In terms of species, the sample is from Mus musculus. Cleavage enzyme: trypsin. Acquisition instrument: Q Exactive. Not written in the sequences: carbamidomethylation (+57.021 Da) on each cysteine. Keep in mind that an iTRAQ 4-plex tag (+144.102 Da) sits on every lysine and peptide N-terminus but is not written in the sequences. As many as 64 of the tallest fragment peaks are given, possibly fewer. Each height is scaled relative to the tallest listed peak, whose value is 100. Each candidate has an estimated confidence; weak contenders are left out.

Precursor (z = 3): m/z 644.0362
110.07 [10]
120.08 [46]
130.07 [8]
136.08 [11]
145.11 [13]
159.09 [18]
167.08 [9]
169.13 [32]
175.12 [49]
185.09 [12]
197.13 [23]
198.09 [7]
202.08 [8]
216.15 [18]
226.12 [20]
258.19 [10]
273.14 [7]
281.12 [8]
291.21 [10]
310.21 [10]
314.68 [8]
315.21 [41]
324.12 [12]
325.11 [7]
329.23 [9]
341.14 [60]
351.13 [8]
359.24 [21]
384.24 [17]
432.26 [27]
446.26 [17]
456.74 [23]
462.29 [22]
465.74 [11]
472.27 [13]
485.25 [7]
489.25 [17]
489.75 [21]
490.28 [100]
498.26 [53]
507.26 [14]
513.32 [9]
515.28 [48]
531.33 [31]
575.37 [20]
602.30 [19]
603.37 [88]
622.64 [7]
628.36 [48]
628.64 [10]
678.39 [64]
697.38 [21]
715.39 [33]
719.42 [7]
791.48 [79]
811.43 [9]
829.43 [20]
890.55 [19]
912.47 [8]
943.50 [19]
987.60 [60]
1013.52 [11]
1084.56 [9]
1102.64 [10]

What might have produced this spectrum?
LTMIPQDPVLFVGTVR, probability 0.99

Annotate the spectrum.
[(490.28, "b3"), (603.37, "b4"), (791.48, "y7"), (678.39, "y6"), (987.60, "y9"), (341.14, "int(PQD)"), (175.12, "y1"), (120.08, "Imm-F"), (169.13, "int(PV-CO)"), (531.33, "y5"), (432.26, "y4"), (197.13, "int(PV)"), (462.29, "a3"), (359.24, "b2"), (226.12, "int(PQ)"), (575.37, "a4"), (890.55, "y8"), (943.50, "b7"), (472.27, "b3-H2O"), (145.11, "tag ion"), (310.21, "int(PVL)"), (1102.64, "y10"), (258.19, "b1"), (513.32, "y5-H2O")]

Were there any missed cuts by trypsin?
Missed sites: 0.